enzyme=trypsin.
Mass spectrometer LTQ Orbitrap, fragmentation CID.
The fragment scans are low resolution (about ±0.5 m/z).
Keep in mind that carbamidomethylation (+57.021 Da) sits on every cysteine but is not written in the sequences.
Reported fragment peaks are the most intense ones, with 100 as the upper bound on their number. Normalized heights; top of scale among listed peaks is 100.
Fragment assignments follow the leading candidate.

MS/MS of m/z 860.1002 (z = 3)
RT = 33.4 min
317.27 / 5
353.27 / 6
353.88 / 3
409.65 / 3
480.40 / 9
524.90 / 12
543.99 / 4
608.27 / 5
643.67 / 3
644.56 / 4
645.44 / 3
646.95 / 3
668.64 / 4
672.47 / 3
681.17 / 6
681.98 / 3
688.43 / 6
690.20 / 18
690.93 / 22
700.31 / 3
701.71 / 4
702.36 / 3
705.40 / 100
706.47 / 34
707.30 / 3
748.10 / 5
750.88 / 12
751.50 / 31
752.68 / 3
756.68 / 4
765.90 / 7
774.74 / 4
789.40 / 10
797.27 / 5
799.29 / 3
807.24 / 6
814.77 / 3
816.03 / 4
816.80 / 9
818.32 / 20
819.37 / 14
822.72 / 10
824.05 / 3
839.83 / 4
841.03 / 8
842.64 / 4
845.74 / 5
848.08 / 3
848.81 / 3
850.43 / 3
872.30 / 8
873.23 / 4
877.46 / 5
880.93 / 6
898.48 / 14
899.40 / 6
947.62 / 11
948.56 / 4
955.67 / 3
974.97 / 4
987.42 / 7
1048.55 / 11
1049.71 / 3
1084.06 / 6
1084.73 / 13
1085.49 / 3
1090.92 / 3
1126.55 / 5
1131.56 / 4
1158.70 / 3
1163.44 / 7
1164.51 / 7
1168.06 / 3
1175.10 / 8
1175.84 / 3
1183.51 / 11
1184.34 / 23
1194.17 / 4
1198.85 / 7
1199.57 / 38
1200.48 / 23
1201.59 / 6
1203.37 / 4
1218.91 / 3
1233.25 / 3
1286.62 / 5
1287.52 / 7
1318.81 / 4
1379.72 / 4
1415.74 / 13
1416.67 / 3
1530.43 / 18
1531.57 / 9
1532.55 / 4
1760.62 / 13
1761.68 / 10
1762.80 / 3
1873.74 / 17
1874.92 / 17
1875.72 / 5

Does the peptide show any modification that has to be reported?
No, nothing to report.

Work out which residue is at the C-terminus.
Arginine (R)

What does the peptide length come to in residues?
Length: 22 residues.

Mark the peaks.
317.27 y3, 480.40 y4, 608.27 y5, 705.40 y6, 818.32 y7, 947.62 y8, 1048.55 y9, 524.90 y9^2+, 1163.44 y10, 646.95 y11^2+, 1379.72 y12, 690.20 y12^2+, 748.10 y13^2+, 841.03 y14^2+, 751.50 y19^3+, 1183.51 y20^2+, 789.40 y20^3+, 1233.25 y21^2+, 822.72 y21^3+, 898.48 b8, 1084.73 b9, 1199.57 b10, 1286.62 b11, 1415.74 b12, 765.90 b13^2+, 1760.62 b15, 880.93 b15^2+, 1873.74 b16, 1131.56 b19^2+, 706.47 y6 iso1, 899.40 b8 iso1, 948.56 y8 iso1, 1049.71 y9 iso1, 1200.48 b10 iso1, 1416.67 b12 iso1, 1761.68 b15 iso1, 1874.92 b16 iso1

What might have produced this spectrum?
IVDAIRETWDSEDTEIPKYAAR
Assignment confidence: 0.99

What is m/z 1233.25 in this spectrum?
Ion y21^2+ is the peak at m/z 1233.25: the last 21 residues (VDAIRETWDSEDTEIPKYAAR), charge 2+.

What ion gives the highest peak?
m/z: 705.40 | Ion: y6 | Description: the last 6 residues (PKYAAR), charge 1+

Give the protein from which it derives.
Glucose-6-phosphate 1-dehydrogenase (zwf, A0A2T5IIY8), residues 446 to 467.

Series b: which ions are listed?
b8, b9, b10, b11, b12, b13, b15, b16 and b19.